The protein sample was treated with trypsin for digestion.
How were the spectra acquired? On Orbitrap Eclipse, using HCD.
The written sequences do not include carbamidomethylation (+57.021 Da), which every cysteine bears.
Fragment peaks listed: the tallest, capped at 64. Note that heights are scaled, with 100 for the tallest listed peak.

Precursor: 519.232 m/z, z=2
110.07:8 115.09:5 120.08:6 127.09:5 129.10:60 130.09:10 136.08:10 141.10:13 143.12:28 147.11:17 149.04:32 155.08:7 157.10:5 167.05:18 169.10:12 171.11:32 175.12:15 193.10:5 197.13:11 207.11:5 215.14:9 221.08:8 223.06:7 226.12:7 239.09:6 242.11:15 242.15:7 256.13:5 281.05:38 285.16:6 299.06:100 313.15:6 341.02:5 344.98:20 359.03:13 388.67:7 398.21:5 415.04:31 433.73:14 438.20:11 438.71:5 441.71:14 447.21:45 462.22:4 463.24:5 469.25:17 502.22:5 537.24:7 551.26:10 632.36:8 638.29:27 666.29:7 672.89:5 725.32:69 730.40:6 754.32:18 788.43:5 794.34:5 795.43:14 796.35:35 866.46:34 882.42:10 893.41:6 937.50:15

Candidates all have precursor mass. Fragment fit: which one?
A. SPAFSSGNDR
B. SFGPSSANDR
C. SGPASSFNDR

C

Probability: 99%
Peaks accounted for:
m/z 120.08: Imm-F
m/z 175.12: y1
m/z 226.12: internal-GPA
m/z 242.11: b3
m/z 256.13: internal-PAS
m/z 285.16: a4
m/z 313.15: b4
m/z 438.20: y8-H2O++
m/z 447.21: y8++
m/z 551.26: y4
m/z 638.29: y5
m/z 725.32: y6
m/z 796.35: y7
m/z 893.41: y8